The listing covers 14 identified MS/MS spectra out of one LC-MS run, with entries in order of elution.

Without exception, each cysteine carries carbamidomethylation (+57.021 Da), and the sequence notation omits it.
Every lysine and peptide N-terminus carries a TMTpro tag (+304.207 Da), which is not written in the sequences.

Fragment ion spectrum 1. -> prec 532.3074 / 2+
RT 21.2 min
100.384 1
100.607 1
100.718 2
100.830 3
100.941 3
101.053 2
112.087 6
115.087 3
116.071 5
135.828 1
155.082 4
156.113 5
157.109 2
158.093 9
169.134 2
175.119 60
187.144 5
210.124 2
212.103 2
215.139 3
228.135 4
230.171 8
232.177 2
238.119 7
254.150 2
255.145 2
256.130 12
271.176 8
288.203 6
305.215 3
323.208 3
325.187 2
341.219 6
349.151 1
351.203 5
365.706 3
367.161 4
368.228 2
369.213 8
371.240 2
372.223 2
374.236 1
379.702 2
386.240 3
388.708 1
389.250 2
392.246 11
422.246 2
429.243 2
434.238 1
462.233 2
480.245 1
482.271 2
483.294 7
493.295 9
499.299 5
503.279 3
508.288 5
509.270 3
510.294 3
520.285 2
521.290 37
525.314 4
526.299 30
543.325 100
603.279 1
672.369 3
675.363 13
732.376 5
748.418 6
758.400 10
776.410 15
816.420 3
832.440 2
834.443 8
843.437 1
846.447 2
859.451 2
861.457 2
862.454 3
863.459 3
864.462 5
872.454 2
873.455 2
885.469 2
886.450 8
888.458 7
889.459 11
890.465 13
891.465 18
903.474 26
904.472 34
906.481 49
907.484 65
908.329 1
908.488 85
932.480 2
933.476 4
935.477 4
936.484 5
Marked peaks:
  175.119 y1 +R
  288.203 y2 +I
  389.250 y3 +T
  543.325 y5 +PG
  672.369 y6 +E
  392.246 b1 +S
  521.290 b2 +E
  675.363 b4 +PG
  776.410 b5 +T
  157.109 y1-H2O
  158.093 y1-NH3
  271.176 y2-NH3
  371.240 y3-H2O
  372.223 y3-NH3
  429.243 y4-NH3
  525.314 y5-H2O
  526.299 y5-NH3
  503.279 b2-H2O
  758.400 b5-H2O
  493.295 a2
  748.418 a5
  238.119 PGT-H2O internal
  256.130 PGT internal
  369.213 PGTI internal
  112.087 imm(R-NH3)
  305.215 intact tag
Interpretation: SEPGTIR (secure, 99%)
Molecular formula: C39[13C]7H79N11[15N]2O15
Theoretical neutral mass: 1062.5994 Da
Precursor mass error: +0.8 ppm
Explained intensity: 42%

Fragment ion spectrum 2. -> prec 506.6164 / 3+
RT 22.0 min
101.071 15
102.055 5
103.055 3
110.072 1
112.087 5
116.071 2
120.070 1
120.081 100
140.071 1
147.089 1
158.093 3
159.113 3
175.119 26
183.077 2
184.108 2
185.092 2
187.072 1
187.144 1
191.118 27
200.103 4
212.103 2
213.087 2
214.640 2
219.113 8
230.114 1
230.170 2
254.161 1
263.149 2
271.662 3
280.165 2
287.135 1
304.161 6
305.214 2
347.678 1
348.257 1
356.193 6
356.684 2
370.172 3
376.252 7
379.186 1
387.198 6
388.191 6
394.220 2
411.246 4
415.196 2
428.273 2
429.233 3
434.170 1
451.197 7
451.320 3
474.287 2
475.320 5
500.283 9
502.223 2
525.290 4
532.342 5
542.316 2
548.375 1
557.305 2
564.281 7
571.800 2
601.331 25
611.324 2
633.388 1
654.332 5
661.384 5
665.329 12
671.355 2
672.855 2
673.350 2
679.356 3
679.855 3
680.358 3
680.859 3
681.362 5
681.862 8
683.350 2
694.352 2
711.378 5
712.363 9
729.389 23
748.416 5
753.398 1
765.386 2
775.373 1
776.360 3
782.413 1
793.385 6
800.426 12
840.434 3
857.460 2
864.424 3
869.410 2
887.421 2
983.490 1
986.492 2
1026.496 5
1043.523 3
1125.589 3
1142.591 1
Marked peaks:
  175.119 y1 +R
  428.273 y3 +PR
  214.640 y3^2
  542.316 y4 +N
  271.662 y4^2
  671.355 y5 +E
  857.460 y7 +SV
  429.233 y7^2
  1043.523 y9 +GE
  1142.591 y10 +V
  571.800 y10^2
  376.252 b1 +A
  475.320 b2 +V
  532.342 b3 +G
  661.384 b4 +E
  748.416 b5 +S
  158.093 y1-NH3
  411.246 y3-NH3
  525.290 y4-NH3
  263.149 y4-NH3^2
  654.332 y5-NH3
  753.398 y6-NH3
  840.434 y7-NH3
  1026.496 y9-NH3
  348.257 a1
  633.388 a4
  102.055 imm(E)
  112.087 imm(R-NH3)
  305.214 intact tag
Interpretation: AVGESVENPRR (secure, 99%)
Molecular formula: C57[13C]7H109N19[15N]2O21
Theoretical neutral mass: 1516.8282 Da
Precursor mass error: -0.6 ppm
Explained intensity: 23%

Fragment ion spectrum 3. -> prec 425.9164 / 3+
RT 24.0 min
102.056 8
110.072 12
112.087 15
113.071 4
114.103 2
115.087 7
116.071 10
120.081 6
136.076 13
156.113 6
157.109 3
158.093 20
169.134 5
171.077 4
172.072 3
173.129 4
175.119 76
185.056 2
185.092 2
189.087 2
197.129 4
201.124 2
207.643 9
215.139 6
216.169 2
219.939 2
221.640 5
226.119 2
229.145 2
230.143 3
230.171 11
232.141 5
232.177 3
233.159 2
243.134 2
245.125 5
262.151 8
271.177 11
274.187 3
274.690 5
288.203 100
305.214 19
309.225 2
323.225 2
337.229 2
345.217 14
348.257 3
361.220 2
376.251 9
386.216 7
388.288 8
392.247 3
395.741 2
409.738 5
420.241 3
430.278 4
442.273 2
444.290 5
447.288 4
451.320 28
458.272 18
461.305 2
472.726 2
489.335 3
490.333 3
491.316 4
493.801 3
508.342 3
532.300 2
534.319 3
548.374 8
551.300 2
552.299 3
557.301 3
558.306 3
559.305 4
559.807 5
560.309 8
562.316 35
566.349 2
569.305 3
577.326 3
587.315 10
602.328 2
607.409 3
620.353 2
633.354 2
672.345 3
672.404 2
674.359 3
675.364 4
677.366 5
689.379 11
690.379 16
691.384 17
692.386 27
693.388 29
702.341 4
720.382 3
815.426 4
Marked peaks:
  175.119 y1 +R
  262.151 y2 +S
  361.220 y3 +V
  458.272 y4 +P
  587.315 y5 +E
  702.341 y6 +D
  815.426 y7 +I
  345.217 b3^2 +RID
  409.738 b4^2 +E
  157.109 y1-H2O
  158.093 y1-NH3
  245.125 y2-NH3
  569.305 y5-H2O
  672.404 b3-NH3
  420.241 precursor-NH3^3
  102.056 imm(E)
  112.087 imm(R-NH3)
  305.214 intact tag
Interpretation: RIDEPVSR (secure, 99%)
Molecular formula: C48[13C]7H95N15[15N]2O17
Theoretical neutral mass: 1274.7267 Da
Precursor mass error: +0.5 ppm
Explained intensity: 28%

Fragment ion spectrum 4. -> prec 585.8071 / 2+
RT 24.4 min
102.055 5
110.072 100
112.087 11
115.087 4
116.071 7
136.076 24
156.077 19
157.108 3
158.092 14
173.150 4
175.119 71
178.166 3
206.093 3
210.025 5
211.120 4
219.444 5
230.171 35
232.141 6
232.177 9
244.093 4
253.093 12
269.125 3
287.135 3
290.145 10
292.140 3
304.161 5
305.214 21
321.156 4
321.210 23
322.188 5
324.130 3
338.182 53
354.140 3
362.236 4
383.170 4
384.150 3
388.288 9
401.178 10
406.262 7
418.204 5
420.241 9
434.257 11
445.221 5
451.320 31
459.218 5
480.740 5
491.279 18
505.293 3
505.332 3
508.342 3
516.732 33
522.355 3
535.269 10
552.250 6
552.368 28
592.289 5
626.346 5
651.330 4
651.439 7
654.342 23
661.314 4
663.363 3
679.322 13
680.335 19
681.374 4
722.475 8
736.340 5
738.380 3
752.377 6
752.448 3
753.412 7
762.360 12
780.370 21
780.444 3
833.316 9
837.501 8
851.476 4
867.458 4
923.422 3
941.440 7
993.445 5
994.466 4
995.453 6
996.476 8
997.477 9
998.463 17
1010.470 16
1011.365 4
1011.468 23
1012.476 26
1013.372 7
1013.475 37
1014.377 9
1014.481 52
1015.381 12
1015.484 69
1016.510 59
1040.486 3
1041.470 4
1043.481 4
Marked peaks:
  175.119 y1 +R
  304.161 y2 +E
  418.204 y3 +N
  680.335 y5 +YV
  362.236 b1 +G
  491.279 b2 +E
  654.342 b3 +Y
  753.412 b4 +V
  867.458 b5 +N
  157.108 y1-H2O
  158.092 y1-NH3
  287.135 y2-NH3
  401.178 y3-NH3
  626.346 a3
  102.055 imm(E)
  112.087 imm(R-NH3)
  136.076 imm(Y)
  305.214 intact tag
Interpretation: GEYVNER (secure, 99%)
Molecular formula: C44[13C]7H80N12[15N]2O17
Theoretical neutral mass: 1169.6001 Da
Precursor mass error: -0.4 ppm
Explained intensity: 20%

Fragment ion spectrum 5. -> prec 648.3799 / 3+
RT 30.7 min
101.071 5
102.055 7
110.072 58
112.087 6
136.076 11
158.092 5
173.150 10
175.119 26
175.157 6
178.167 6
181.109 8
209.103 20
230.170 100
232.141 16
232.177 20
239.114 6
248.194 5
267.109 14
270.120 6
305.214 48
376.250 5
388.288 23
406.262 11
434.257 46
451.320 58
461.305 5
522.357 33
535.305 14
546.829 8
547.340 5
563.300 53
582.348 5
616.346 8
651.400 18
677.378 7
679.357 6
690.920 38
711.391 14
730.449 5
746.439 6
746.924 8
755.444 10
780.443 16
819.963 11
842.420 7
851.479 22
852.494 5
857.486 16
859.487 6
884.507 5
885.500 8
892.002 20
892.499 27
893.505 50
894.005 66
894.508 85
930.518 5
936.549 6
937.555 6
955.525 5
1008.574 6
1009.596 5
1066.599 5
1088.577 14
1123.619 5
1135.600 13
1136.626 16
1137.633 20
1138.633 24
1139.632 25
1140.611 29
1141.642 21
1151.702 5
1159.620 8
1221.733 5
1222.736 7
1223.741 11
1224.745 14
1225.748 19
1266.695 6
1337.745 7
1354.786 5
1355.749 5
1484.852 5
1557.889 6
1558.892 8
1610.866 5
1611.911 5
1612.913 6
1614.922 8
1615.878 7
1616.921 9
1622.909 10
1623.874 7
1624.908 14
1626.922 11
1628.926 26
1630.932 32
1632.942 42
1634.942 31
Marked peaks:
  451.320 y1 +K
  522.357 y2 +A
  651.400 y3 +E
  780.443 y4 +E
  851.479 y5 +A
  690.920 y7^2 +PK
  755.444 y8^2 +E
  434.257 b1 +E
  563.300 b2 +E
  546.829 b4^2 +PK
  582.348 b5^2 +A
  711.391 b7^2 +EE
  746.439 y8-H2O^2
  406.262 a1
  535.305 a2
  859.487 PKAEE internal
  930.518 PKAEEA internal
  102.055 imm(E)
  305.214 intact tag
Interpretation: EEPKAEEAK (secure, 99%)
Molecular formula: C67[13C]21H146N14[15N]6O27
Theoretical neutral mass: 1942.1193 Da
Precursor mass error: -0.7 ppm
Explained intensity: 26%

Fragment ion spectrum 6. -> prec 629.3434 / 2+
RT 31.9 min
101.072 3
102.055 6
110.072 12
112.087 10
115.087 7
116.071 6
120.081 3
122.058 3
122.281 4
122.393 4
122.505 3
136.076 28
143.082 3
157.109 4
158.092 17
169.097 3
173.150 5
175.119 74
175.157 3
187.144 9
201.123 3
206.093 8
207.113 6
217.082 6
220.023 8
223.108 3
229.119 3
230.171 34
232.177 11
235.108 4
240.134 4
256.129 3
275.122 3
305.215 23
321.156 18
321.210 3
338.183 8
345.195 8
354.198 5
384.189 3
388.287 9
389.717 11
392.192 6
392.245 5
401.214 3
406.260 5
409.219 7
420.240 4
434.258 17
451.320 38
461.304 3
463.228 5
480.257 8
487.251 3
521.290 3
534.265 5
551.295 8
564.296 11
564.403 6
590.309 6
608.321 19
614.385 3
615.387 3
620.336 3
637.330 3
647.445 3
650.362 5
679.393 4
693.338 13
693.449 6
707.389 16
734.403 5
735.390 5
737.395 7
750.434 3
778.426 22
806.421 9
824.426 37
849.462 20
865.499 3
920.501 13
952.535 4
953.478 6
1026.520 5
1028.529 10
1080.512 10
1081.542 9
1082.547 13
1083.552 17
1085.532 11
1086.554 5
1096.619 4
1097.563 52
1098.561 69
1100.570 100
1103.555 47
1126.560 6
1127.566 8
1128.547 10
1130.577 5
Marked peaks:
  175.119 y1 +R
  338.183 y2 +Y
  409.219 y3 +A
  480.257 y4 +A
  551.295 y5 +A
  650.362 y6 +V
  737.395 y7 +S
  824.426 y8 +S
  434.258 b1 +E
  521.290 b2 +S
  608.321 b3 +S
  707.389 b4 +V
  778.426 b5 +A
  849.462 b6 +A
  920.501 b7 +A
  157.109 y1-H2O
  158.092 y1-NH3
  321.156 y2-NH3
  392.192 y3-NH3
  463.228 y4-NH3
  534.265 y5-NH3
  806.421 y8-H2O
  590.309 b3-H2O
  406.260 a1
  679.393 a4
  750.434 a5
  620.336 precursor-H2O^2
  102.055 imm(E)
  112.087 imm(R-NH3)
  136.076 imm(Y)
  305.215 intact tag
Interpretation: ESSVAAAYR (secure, 99%)
Molecular formula: C48[13C]7H89N13[15N]2O18
Theoretical neutral mass: 1256.6686 Da
Precursor mass error: +2.9 ppm
Explained intensity: 37%

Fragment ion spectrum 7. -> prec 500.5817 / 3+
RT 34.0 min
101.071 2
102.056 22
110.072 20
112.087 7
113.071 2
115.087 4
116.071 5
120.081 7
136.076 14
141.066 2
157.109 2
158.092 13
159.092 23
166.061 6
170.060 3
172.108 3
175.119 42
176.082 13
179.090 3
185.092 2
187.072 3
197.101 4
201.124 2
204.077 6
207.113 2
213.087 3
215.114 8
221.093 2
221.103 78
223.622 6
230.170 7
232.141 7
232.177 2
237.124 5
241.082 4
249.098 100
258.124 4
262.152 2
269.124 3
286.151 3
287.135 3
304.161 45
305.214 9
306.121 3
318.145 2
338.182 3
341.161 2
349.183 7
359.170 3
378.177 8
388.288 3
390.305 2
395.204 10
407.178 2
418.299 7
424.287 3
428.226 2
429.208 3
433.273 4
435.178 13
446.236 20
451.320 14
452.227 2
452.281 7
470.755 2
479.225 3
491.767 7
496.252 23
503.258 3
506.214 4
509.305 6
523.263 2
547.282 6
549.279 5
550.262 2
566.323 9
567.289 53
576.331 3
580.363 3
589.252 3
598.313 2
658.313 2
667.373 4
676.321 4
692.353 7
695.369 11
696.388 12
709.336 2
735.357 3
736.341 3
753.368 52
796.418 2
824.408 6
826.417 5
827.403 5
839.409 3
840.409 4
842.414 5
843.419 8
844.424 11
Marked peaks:
  175.119 y1 +R
  262.152 y2 +S
  349.183 y3 +S
  446.236 y4 +P
  223.622 y4^2
  547.282 y5 +T
  676.321 y6 +E
  452.281 b1 +F
  509.305 b2 +G
  566.323 b3 +G
  695.369 b4 +E
  824.408 b5 +E
  157.109 y1-H2O
  158.092 y1-NH3
  428.226 y4-H2O
  429.208 y4-NH3
  658.313 y6-H2O
  424.287 a1
  667.373 a4
  796.418 a5
  102.056 imm(E)
  112.087 imm(R-NH3)
  120.081 imm(F)
  305.214 intact tag
Interpretation: FGGEEETPSSR (secure, 99%)
Molecular formula: C57[13C]7H99N15[15N]2O24
Theoretical neutral mass: 1498.7224 Da
Precursor mass error: +0.6 ppm
Explained intensity: 22%

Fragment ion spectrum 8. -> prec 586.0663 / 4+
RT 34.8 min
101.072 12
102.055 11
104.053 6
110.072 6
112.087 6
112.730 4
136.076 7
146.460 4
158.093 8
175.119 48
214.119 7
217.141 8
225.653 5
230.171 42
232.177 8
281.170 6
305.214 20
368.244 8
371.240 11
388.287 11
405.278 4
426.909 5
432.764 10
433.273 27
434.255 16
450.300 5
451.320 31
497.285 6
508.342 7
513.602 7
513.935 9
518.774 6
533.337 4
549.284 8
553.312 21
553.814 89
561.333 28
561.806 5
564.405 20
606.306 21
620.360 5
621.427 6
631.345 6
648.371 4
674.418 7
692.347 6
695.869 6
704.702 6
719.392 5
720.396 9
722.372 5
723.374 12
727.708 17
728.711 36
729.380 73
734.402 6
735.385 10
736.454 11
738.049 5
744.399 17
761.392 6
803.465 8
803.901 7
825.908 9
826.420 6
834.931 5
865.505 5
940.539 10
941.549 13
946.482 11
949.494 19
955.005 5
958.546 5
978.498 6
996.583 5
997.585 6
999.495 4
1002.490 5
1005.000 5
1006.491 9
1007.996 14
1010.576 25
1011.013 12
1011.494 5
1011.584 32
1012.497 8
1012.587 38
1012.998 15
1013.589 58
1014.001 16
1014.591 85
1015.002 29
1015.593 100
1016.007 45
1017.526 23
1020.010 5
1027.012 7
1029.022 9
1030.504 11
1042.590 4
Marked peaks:
  175.119 y1 +R
  368.244 y3^2 +QK
  432.764 y4^2 +E
  497.285 y5^2 +E
  561.806 y6^2 +E
  426.909 y7^3 +R
  513.602 y9^3 +ME
  955.005 y12^2 +QLE
  433.273 b1 +Q
  561.333 b2 +Q
  674.418 b3 +L
  803.465 b4 +E
  803.901 b10^2
  158.093 y1-NH3
  631.345 y7-NH3^2
  695.869 y8-NH3^2
  761.392 y9-NH3^2
  825.908 y10-NH3^2
  946.482 y12-NH3^2
  405.278 a1
  533.337 a2
  101.072 imm(Q)
  102.055 imm(E)
  104.053 imm(M)
  112.087 imm(R-NH3)
  305.214 intact tag
  513.935 y9^3+i
Interpretation: QQLEMEREEEQKR (secure, 99%)
Molecular formula: C85[13C]14H167N25[15N]4O33S
Theoretical neutral mass: 2340.2353 Da
Precursor mass error: +0.3 ppm
Explained intensity: 19%

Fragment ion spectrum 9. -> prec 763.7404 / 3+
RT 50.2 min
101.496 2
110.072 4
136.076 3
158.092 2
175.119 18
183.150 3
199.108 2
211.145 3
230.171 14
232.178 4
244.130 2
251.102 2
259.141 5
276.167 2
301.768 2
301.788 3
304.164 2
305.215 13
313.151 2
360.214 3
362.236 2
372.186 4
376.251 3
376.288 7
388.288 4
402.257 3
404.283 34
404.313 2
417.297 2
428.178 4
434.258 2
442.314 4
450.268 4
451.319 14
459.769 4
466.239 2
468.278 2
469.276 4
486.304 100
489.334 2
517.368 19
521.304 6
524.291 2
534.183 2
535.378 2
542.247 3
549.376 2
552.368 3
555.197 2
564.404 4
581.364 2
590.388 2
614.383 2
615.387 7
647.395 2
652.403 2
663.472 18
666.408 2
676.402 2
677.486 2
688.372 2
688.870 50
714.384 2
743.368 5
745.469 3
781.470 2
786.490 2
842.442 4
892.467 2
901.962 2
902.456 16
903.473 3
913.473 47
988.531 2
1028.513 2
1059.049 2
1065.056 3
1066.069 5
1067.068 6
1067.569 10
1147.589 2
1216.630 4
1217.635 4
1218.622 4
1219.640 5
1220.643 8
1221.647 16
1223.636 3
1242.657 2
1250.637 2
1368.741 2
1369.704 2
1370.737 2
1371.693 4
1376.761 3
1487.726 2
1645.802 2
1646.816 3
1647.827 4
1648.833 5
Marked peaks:
  175.119 y1 +R
  276.167 y2 +T
  486.304 y4 +PI
  913.473 y8
  1028.513 y9 +D
  376.251 b1 +A
  489.334 b2 +I
  590.388 b3 +T
  402.257 b5^2 +GR
  459.769 b6^2 +D
  524.291 b7^2 +E
  688.870 b10^2 +TLD
  902.456 b14^2
  158.092 y1-NH3
  259.141 y2-NH3
  469.276 y4-NH3
  183.150 PI-CO internal
  199.108 PT internal
  211.145 PI internal
  313.151 PTN internal
  428.178 DPTN internal
  305.215 intact tag
Interpretation: AITGRDETLDPTNDPITR (secure, 99%)
Molecular formula: C90[13C]7H162N26[15N]2O35
Theoretical neutral mass: 2288.1933 Da
Precursor mass error: +2.7 ppm
Explained intensity: 46%

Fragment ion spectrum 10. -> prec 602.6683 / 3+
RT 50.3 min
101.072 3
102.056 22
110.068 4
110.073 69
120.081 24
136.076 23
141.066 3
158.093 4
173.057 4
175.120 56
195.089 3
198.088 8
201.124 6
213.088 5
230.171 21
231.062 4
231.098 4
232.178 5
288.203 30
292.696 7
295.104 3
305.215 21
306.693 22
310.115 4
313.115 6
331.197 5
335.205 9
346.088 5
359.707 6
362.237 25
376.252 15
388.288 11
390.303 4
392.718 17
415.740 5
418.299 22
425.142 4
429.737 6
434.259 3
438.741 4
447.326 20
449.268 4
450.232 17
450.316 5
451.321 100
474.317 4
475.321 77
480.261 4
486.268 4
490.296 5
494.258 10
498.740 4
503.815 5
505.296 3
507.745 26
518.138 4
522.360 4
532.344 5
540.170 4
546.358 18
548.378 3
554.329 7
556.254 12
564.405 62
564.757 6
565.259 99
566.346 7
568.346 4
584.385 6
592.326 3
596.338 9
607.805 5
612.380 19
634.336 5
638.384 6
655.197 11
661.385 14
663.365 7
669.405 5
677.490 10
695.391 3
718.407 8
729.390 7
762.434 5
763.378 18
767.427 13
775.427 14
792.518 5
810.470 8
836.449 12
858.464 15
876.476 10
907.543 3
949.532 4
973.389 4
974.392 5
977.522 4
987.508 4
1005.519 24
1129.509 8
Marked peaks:
  451.321 y1 +K
  564.405 y2 +L
  677.490 y3 +I
  792.518 y4 +D
  907.543 y5 +D
  362.237 b1 +G
  475.321 b2 +I
  612.380 b3 +H
  306.693 b3^2
  669.405 b4 +G
  335.205 b4^2
  392.718 b5^2 +D
  450.232 b6^2 +D
  507.745 b7^2 +D
  1129.509 b8 +D
  565.259 b8^2
  498.740 b7-H2O^2
  556.254 b8-H2O^2
  447.326 a2
  584.385 a3
  173.057 GD internal
  195.089 HG internal
  231.062 DD internal
  310.115 HGD internal
  346.088 DDD internal
  425.142 HGDD internal
  110.073 imm(H)
  305.215 intact tag
Interpretation: GIHGDDDDILK (secure, 99%)
Molecular formula: C66[13C]14H130N16[15N]4O26
Theoretical neutral mass: 1804.9816 Da
Precursor mass error: +0.8 ppm
Explained intensity: 51%

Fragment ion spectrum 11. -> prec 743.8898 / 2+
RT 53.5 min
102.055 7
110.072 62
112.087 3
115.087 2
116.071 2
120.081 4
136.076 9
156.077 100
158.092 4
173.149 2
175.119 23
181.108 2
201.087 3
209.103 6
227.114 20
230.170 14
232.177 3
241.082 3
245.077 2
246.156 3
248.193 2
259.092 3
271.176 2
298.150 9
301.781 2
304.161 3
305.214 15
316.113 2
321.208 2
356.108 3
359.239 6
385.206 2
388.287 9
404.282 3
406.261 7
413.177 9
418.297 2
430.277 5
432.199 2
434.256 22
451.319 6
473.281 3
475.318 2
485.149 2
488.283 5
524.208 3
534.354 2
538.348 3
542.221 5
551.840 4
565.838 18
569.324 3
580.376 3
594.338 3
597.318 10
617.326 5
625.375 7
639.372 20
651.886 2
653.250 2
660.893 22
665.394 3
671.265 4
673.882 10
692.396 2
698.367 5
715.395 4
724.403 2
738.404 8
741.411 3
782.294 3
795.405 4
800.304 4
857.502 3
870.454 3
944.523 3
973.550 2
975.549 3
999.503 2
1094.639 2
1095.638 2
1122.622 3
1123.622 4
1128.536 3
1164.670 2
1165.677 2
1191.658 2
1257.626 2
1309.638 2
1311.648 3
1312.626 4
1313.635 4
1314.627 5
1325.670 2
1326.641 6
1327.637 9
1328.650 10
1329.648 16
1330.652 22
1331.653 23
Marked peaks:
  175.119 y1 +R
  359.239 y3 +AL
  488.283 y4 +E
  617.326 y5 +E
  406.261 b1 +T
  594.338 b3 +TS
  741.411 b4 +F
  870.454 b5 +E
  999.503 b6 +E
  1128.536 b7 +E
  158.092 y1-NH3
  271.176 y2-NH3
  102.055 imm(E)
  112.087 imm(R-NH3)
  120.081 imm(F)
  305.214 intact tag
Interpretation: TTSFEEEALR (probable, 90%)
Molecular formula: C58[13C]7H104N14[15N]2O23
Theoretical neutral mass: 1485.7636 Da
Precursor mass error: +1.0 ppm
Explained intensity: 13%

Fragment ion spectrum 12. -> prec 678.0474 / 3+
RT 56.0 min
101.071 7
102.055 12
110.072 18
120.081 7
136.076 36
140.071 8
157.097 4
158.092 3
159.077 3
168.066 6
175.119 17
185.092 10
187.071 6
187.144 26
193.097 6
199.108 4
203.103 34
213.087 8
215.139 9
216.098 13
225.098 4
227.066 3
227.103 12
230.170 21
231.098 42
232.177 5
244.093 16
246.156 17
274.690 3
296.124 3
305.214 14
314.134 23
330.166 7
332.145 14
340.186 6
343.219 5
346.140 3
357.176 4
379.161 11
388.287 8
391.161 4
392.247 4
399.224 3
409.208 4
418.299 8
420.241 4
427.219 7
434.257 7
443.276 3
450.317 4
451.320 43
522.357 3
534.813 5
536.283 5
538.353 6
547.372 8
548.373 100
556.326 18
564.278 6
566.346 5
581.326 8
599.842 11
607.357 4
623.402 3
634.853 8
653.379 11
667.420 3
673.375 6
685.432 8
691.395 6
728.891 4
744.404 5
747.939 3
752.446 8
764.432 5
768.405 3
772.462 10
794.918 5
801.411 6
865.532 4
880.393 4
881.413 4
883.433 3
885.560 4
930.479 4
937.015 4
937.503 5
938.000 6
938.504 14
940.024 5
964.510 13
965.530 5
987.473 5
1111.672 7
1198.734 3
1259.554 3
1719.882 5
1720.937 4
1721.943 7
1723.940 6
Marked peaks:
  175.119 y1 +R
  246.156 y2 +A
  764.432 y6
  964.510 y8 +AE
  392.247 b1 +S
  534.813 b4^2 +EKD
  634.853 b6^2 +AE
  691.395 b7^2 +L
  747.939 b8^2 +L
  158.092 y1-NH3
  102.055 imm(E)
  136.076 imm(Y)
  305.214 intact tag
Interpretation: SEKDAELLYEAR (probable, 90%)
Molecular formula: C77[13C]14H148N18[15N]4O29
Theoretical neutral mass: 2031.1134 Da
Precursor mass error: +3.4 ppm
Explained intensity: 15%
Probably mixed in: EFYGEGYDDSDK, 3+, precursor 678.33. Ions: y1 451.320, y2 566.346, b2 581.326, y3 653.379, y4 768.405, b4 801.411, y5 883.433, b6 987.473

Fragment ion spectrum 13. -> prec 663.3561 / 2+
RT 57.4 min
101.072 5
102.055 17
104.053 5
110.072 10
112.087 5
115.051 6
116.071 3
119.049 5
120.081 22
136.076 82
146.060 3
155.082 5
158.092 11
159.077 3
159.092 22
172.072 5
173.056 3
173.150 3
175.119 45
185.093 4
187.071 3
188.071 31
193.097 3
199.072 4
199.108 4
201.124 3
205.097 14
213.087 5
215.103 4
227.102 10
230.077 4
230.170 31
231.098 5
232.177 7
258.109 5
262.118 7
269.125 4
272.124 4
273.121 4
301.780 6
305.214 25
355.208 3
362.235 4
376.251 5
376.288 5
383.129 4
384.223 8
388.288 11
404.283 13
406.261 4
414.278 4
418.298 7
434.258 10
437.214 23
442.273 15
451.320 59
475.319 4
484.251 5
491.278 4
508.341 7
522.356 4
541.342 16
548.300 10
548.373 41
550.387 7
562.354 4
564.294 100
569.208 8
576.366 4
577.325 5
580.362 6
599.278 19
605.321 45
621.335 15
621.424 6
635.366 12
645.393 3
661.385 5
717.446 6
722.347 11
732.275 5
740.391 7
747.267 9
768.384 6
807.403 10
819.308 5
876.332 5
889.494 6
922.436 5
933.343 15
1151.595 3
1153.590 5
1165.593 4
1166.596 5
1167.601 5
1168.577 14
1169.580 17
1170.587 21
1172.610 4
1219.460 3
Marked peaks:
  175.119 y1 +R
  437.214 y3 +FD
  722.347 y6 +GID
  404.283 b1 +V
  475.319 b2 +A
  661.385 b4 +EG
  889.494 b6 +ID
  1151.595 b8 +FD
  158.092 y1-NH3
  273.121 y2-NH3
  376.288 a1
  576.366 a3
  102.055 imm(E)
  112.087 imm(R-NH3)
  120.081 imm(F)
  305.214 intact tag
Interpretation: VAEGIDFDR (probable, 90%)
Molecular formula: C52[13C]7H93N13[15N]2O19
Theoretical neutral mass: 1324.6948 Da
Precursor mass error: +2.2 ppm
Explained intensity: 18%

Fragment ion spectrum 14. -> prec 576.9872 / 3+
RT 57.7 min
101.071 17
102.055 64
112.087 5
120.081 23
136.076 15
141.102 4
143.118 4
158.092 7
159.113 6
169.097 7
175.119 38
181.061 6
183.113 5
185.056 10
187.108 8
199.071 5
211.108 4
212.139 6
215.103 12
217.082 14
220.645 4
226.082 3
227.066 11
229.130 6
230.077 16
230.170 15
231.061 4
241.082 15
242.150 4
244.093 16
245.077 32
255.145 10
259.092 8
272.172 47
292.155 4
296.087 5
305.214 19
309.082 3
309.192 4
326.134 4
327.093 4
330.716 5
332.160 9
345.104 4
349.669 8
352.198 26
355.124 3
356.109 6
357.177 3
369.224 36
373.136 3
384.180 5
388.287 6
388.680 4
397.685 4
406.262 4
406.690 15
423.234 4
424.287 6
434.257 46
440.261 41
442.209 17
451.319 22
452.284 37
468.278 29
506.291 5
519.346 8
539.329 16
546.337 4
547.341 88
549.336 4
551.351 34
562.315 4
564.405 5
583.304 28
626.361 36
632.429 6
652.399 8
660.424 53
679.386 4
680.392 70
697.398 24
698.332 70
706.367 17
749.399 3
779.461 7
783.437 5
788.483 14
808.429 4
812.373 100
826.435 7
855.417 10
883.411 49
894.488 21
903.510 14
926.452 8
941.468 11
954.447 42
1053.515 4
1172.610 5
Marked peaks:
  175.119 y1 +R
  272.172 y2 +P
  369.224 y3 +P
  440.261 y4 +A
  539.329 y5 +V
  626.361 y6 +S
  697.398 y7 +A
  826.435 y8 +E
  941.468 y9 +D
  434.257 b1 +E
  547.341 b2 +L
  660.424 b3 +L
  788.483 b4 +Q
  903.510 b5 +D
  158.092 y1-NH3
  255.145 y2-NH3
  352.198 y3-NH3
  423.234 y4-NH3
  679.386 y7-H2O
  808.429 y8-H2O
  1172.610 b8-H2O
  406.262 a1
  519.346 a2
  632.429 a3
  355.124 QDE-H2O internal
  357.177 LQD internal
  373.136 QDE internal
  101.071 imm(Q)
  102.055 imm(E)
  112.087 imm(R-NH3)
  305.214 intact tag
Interpretation: ELLQDEASVAPPR (secure, 99%)
Molecular formula: C69[13C]7H126N18[15N]2O25
Theoretical neutral mass: 1727.9379 Da
Precursor mass error: +1.1 ppm
Explained intensity: 41%

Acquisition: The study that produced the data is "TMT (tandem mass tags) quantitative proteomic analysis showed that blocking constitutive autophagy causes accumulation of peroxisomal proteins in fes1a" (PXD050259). The sample under study is from Arabidopsis thaliana. The protease here was trypsin. Peptides were fragmented with HCD and the spectra were recorded on Q Exactive HF.